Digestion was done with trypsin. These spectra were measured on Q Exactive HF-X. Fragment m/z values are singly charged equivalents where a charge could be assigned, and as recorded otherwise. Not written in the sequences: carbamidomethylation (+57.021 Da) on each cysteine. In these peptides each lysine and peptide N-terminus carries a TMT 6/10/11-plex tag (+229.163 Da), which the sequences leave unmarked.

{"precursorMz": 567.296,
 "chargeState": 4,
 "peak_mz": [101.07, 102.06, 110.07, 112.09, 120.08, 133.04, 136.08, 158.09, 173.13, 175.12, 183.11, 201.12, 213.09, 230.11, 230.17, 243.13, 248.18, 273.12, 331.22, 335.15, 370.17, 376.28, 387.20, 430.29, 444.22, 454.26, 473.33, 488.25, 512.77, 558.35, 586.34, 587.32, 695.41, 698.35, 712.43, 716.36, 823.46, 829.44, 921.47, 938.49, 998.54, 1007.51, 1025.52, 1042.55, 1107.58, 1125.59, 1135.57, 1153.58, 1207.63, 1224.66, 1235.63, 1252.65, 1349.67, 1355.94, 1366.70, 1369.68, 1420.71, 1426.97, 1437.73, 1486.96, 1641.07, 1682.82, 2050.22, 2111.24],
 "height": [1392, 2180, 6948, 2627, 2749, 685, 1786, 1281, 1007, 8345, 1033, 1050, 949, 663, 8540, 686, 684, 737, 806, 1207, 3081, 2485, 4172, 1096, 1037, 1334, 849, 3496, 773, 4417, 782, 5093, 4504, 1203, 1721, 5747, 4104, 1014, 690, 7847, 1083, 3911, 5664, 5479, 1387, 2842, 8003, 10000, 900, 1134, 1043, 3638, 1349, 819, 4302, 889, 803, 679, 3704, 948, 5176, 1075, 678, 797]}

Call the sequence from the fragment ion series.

The neutral mass is 2265.155 Da for the 4+ precursor at m/z 567.296.

y ions in order from the C-terminus, measured from water plus a proton (19.018):
y1 175.12: +156.10 = R
y3 387.20: +212.08 = a gap consistent with D + P
y4 488.25: +101.05 = T
y5 587.32: +99.07 = V
y6 716.36: +129.04 = E
y7 829.44: +113.08 = L/I
Final y -> MH+: 1436.72 = a stretch of undetermined residues

With a proton (1.007) as the starting point, the b ladder from the N-terminus reads:
b1 331.22: +330.21 = T with the terminal +229.16
b2 430.29: +99.07 = V
b3 558.35: +128.06 = Q
b4 695.41: +137.06 = H
b5 823.46: +128.05 = Q
b6 938.49: +115.03 = D
b7 1025.52: +87.03 = S
b8 1153.58: +128.06 = Q
b9 1252.65: +99.07 = V
b10 1366.70: +114.05 = N
b11 1437.73: +71.03 = A

These singly charged ions give only part of the sequence: TVQHQDSQVNALEVT<gap 212.08>R. I and L are not distinguished.

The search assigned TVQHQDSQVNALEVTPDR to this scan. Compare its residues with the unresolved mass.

Gap 212.08 -> PD (212.080)
Calculated mass 2265.155 Da; observed 2265.155 Da.

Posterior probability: 99%
Assigned peaks:
ion	m/z
Q immonium	101.07
E immonium	102.06
H immonium	110.07
R-NH3 immonium	112.09
y1-NH3	158.09
int. VT-CO	173.13
y1	175.12
int. VT-H2O	183.11
int. VT	201.12
int. PD	213.09
intact tag	230.17
int. LE	243.13
y2-NH3	273.12
b1	331.22
y3-NH3	370.17
y3	387.20
b2	430.29
y4	488.25
b3	558.35
y5	587.32
b4	695.41
y6-H2O	698.35
y6	716.36
b5	823.46
y7	829.44
b6-NH3	921.47
b6	938.49
b7-H2O	1007.51
b7	1025.52
a8	1125.59
b8-H2O	1135.57
b8	1153.58
a9	1224.66
b9-NH3	1235.63
b9	1252.65
b10-NH3	1349.67
b10	1366.70
b11-NH3	1420.71
b11	1437.73